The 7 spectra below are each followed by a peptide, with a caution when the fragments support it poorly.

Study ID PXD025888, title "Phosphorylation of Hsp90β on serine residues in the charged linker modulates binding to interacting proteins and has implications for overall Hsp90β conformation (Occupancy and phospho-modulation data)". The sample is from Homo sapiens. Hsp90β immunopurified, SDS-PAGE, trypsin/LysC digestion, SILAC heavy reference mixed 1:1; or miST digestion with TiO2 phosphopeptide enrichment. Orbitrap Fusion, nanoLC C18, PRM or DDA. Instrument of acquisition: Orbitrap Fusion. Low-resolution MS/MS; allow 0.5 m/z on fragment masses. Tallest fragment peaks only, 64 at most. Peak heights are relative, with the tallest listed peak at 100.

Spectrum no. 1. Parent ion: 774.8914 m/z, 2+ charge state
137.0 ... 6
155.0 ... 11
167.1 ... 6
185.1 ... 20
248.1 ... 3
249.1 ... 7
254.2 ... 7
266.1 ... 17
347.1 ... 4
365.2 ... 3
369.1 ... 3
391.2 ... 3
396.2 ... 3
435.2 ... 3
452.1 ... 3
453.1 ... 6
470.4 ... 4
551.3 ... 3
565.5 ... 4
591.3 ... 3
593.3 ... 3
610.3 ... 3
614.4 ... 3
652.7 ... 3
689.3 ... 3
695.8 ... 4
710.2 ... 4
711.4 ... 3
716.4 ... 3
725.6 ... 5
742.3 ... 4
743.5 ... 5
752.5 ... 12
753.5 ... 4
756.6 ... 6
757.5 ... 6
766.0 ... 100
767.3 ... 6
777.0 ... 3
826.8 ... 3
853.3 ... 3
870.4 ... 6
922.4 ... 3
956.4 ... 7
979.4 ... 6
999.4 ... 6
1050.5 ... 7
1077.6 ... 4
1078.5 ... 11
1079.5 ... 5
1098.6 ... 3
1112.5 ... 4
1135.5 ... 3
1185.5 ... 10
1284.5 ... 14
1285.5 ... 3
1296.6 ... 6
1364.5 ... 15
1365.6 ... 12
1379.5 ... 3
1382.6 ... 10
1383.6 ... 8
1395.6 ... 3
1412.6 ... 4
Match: unknown
Measured neutral mass: 1547.768 Da

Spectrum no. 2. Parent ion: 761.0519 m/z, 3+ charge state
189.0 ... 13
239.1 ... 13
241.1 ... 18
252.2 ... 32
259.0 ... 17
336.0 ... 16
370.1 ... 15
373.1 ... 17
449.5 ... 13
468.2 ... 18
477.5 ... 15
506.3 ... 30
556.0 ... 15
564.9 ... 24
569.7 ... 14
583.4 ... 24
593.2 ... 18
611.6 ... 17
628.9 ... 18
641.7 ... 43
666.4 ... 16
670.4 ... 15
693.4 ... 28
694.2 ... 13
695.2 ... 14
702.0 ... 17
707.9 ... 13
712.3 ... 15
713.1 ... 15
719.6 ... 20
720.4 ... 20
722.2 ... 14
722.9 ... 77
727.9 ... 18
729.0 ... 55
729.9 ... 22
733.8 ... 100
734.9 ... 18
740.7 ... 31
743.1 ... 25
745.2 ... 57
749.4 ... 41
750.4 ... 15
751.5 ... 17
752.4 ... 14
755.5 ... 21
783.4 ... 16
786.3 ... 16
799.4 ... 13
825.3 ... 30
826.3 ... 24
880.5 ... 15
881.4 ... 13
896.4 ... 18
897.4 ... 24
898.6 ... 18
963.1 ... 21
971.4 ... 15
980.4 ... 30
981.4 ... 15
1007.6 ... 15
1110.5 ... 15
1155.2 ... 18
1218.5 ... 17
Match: R[Label:13C(6)15N(4)]K[Label:13C(6)15N(2)]K[Label:13C(6)15N(2)]EENSTEEQALEDQNAK[Label:13C(6)15N(2)]
Confidence: almost certain
Modifications: a heavy SILAC label on R1, a heavy SILAC label on K2, a heavy SILAC label on K3 and a heavy SILAC label on K19 | Formula: C66[13C]24H151N19[15N]10O38 | Precursor error: +2.4 ppm | Measured neutral mass: 2280.134 Da
Annotation: {"468.2": "y4", "583.4": "y5", "712.3": "y6", "825.3": "y7", "896.4": "y8", "641.7": "y11^2+", "564.9": "b9^2+", "693.4": "b11^2+", "729.0": "b12^2+", "971.4": "b16^2+", "880.5": "b7-H2O", "556.0": "b9-H2O^2+"}

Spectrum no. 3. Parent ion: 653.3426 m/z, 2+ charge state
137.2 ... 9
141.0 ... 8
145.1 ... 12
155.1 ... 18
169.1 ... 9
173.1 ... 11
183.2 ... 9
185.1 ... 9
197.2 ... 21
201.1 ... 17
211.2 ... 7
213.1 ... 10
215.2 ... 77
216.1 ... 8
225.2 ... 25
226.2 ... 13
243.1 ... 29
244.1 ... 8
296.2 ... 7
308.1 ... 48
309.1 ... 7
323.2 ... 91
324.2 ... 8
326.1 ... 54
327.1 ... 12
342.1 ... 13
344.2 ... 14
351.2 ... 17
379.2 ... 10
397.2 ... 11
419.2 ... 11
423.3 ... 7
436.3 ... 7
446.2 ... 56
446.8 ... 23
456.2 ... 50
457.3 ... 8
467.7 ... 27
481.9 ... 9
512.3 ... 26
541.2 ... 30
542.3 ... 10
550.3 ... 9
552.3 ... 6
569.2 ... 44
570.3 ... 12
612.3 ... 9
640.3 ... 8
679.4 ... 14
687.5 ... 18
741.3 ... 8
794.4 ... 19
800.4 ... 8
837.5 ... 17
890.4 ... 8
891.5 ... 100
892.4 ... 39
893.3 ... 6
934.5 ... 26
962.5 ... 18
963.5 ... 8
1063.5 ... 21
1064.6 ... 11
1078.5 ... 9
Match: ELTAPDENIPAK[Label:13C(6)15N(2)]
Confidence: almost certain
Modifications: a heavy SILAC label on K12 | Formula: C50[13C]6H92N12[15N]2O21 | Precursor error: +0.2 ppm | Measured neutral mass: 1304.671 Da
Annotation: {"155.1": "y1", "226.2": "y2", "323.2": "y3", "436.3": "y4", "550.3": "y5", "679.4": "y6", "794.4": "y7", "891.5": "y8", "446.2": "y8^2+", "962.5": "y9", "481.9": "y9^2+", "1063.5": "y10", "243.1": "b2", "344.2": "b3", "512.3": "b5", "137.2": "y1-H2O", "419.2": "y4-NH3", "225.2": "b2-H2O", "326.1": "b3-H2O", "397.2": "b4-H2O", "215.2": "a2", "892.4": "y8 isotope", "963.5": "y9 isotope", "1064.6": "y10 isotope"}

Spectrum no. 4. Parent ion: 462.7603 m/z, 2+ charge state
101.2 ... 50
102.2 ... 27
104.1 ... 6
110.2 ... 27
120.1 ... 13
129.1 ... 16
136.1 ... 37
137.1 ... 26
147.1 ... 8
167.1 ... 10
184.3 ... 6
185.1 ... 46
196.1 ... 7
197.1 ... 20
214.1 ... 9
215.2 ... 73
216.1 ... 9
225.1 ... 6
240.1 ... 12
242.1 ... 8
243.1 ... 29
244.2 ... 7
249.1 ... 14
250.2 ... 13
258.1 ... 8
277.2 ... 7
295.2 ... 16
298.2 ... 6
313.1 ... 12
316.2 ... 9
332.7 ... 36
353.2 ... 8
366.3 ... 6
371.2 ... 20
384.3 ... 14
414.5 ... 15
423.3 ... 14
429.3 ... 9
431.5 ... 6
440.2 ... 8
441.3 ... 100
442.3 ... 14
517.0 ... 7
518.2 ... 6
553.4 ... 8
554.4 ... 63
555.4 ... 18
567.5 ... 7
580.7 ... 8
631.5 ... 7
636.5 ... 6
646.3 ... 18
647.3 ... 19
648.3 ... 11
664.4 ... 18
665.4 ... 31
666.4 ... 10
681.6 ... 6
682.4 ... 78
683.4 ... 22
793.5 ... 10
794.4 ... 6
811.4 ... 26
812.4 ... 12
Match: LEQLGAQR[Label:13C(6)15N(4)]
Confidence: almost certain
Modifications: a heavy SILAC label on R8 | Formula: C32[13C]6H67N9[15N]4O13 | Precursor error: -0.4 ppm | Measured neutral mass: 923.506 Da
Annotation: {"185.1": "y1", "313.1": "y2", "384.3": "y3", "441.3": "y4", "554.4": "y5", "682.4": "y6", "811.4": "y7", "243.1": "b2", "371.2": "b3", "167.1": "y1-H2O", "295.2": "y2-H2O", "366.3": "y3-H2O", "665.4": "y6-NH3", "225.1": "b2-H2O", "353.2": "b3-H2O", "215.2": "a2", "442.3": "y4 isotope", "555.4": "y5 isotope", "666.4": "y6-NH3 isotope", "683.4": "y6 isotope", "812.4": "y7 isotope"}

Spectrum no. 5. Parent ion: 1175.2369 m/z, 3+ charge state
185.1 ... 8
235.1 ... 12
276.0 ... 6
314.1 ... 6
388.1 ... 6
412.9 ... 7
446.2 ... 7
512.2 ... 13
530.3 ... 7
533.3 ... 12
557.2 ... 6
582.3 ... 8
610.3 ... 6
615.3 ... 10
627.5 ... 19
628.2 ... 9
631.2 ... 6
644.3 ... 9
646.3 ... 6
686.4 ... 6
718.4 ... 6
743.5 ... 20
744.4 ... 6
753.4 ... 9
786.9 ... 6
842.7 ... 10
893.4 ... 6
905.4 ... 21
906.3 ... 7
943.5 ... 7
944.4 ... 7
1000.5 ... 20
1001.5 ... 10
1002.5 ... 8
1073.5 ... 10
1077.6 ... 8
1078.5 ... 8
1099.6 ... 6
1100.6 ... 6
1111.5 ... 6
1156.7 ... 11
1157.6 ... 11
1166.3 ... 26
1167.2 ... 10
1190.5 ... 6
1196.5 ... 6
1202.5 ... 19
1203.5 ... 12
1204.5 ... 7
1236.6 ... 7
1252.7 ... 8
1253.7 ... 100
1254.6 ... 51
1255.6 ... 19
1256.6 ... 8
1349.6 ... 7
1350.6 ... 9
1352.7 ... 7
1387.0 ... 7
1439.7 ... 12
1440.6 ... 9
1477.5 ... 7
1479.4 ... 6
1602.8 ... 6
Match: TSYR[Label:13C(6)15N(4)]EEEPAEFQIDDTYSVPGVGTVVSGTTLR[Label:13C(6)15N(4)]
Confidence: almost certain
Modifications: a heavy SILAC label on R4 and a heavy SILAC label on R32 | Formula: C140[13C]12H235N31[15N]8O56 | Precursor error: -0.5 ppm | Measured neutral mass: 3522.689 Da
Annotation: {"185.1": "y1", "557.2": "y5", "644.3": "y6", "743.5": "y7", "842.7": "y8", "943.5": "y9", "1000.5": "y10", "1099.6": "y11", "1156.7": "y12", "1253.7": "y13", "627.5": "y13^2+", "1352.7": "y14", "1602.8": "y16", "905.4": "b7", "1073.5": "b9", "1202.5": "b10", "1349.6": "b11", "1477.5": "b12", "1236.6": "y13-NH3", "1252.7": "y24-H2O^2+", "1077.6": "b18-H2O^2+", "1439.7": "y15 or y27^2+", "744.4": "y7 isotope", "906.3": "b7 isotope", "1001.5": "y10 isotope", "1203.5": "b10 isotope", "1254.6": "y13 isotope"}

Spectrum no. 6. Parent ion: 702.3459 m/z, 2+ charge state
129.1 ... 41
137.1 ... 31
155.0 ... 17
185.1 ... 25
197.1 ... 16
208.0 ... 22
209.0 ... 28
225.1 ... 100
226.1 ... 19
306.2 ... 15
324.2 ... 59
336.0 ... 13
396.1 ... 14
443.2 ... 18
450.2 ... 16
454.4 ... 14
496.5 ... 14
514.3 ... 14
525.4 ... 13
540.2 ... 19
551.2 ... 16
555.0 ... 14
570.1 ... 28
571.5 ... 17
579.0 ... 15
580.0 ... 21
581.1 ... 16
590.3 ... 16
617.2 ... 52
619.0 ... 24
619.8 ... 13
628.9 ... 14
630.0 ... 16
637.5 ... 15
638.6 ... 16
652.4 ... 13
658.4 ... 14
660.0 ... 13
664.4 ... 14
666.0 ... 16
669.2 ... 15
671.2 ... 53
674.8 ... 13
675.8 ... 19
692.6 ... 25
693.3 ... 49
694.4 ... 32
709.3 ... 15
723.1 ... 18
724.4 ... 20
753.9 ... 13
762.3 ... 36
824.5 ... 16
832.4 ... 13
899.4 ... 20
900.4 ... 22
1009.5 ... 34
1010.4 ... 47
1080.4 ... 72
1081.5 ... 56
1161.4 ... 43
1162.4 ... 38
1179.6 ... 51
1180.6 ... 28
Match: SHVAGQMLHGGGSR[Label:13C(6)15N(4)]
Confidence: almost certain
Modifications: a heavy SILAC label on R14 | Formula: C50[13C]6H92N18[15N]4O18S | Precursor error: +0.6 ppm | Measured neutral mass: 1402.677 Da
Annotation: {"185.1": "y1", "443.2": "y5", "1009.5": "y10", "1080.4": "y11", "1179.6": "y12", "590.3": "y12^2+", "225.1": "b2", "324.2": "b3", "306.2": "b3-H2O", "197.1": "a2", "824.5": "y8 or b8", "1081.5": "y11 isotope", "1180.6": "y12 isotope"}

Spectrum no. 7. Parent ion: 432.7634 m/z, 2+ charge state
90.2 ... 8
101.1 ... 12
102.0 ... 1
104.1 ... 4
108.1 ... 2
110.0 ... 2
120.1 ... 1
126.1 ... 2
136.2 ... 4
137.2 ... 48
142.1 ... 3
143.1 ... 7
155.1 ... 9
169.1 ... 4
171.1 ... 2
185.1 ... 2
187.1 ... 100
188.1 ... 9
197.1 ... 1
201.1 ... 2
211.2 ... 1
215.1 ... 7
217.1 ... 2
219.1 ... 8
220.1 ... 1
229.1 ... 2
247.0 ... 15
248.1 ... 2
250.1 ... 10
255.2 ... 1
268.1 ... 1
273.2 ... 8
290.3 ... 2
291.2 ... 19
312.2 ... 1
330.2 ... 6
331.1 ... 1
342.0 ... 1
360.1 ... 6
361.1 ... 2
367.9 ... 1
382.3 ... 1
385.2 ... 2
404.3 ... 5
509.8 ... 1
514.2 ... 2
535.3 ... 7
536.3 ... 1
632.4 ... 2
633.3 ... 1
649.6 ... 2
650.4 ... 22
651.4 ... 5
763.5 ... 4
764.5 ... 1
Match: TLDMIK[Label:13C(6)15N(2)]K[Label:13C(6)15N(2)]
Confidence: almost certain
Modifications: a heavy SILAC label on K6 and a heavy SILAC label on K7 | Formula: C25[13C]12H69N5[15N]4O11S | Precursor error: +0.1 ppm | Measured neutral mass: 863.512 Da
Annotation: {"155.1": "y1", "291.2": "y2", "404.3": "y3", "535.3": "y4", "650.4": "y5", "763.5": "y6", "215.1": "b2", "330.2": "b3", "137.2": "y1-H2O", "273.2": "y2-H2O", "187.1": "a2", "104.1": "imm. M", "536.3": "y4 isotope", "651.4": "y5 isotope", "764.5": "y6 isotope"}